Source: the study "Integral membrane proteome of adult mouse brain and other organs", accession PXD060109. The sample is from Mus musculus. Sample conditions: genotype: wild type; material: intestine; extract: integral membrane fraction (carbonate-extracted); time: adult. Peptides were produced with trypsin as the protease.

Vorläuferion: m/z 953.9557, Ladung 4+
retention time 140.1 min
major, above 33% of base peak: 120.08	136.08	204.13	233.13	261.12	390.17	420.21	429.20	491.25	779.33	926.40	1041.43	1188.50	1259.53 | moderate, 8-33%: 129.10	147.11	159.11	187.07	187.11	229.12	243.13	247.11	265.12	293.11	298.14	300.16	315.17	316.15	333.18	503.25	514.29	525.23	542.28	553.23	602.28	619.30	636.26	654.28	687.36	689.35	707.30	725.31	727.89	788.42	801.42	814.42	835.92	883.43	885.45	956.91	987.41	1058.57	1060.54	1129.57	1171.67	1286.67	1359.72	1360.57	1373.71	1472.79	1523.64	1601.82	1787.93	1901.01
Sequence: ADIELFVNRLDSVESVLPYEYTAFDFC(cam)QASEGK
Estimated probability: 99%
Molecular formula: C171H254N40O57S
Calculated mass: 3811.7927 Da
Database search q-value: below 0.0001
From protein: Transmembrane 9 superfamily member 2 (Tm9sf2, P58021)
Taxon: Mus musculus
Measured neutral mass: 3811.794 Da
Order taken from the database: A1-D2, N8-R9, L10-D11, S15-V16, P18-E20
Matched peaks:
immonium F 120.08
y1-H2O 129.10
immonium Y 136.08
y1 147.11
b2 187.07
y2-NH3 187.11
y2 204.13
int. DI 229.12
int. PY-CO 233.13
int. IE 243.13
int. YT-H2O 247.11
int. PY 261.12
int. YT 265.12
int. YE 293.11
b3 300.16
y3-H2O 315.17
y3-NH3 316.15
y3 333.18
int. PYE 390.17
y4 420.21
b4 429.20
y5 491.25
int. LPYE 503.25
a5 514.29
b5 542.28
int. PYEY 553.23
y6-NH3 602.28
y6 619.30
int. PYEYT 654.28
b12²⁺ 687.36
b6 689.35
int. PYEYTA 725.31
b13-H2O²⁺ 727.89
y7 779.33
b7 788.42
b14²⁺ 801.42
b15-H2O²⁺ 835.92
b16-H2O²⁺ 885.45
y8 926.40
y16²⁺ 956.91
y9 1041.43
b9 1058.57
y10 1188.50
y11 1259.53
b11 1286.67
y12 1360.57
b12 1373.71
b13 1472.79
y13 1523.64
b14 1601.82
b16 1787.93
b17 1901.01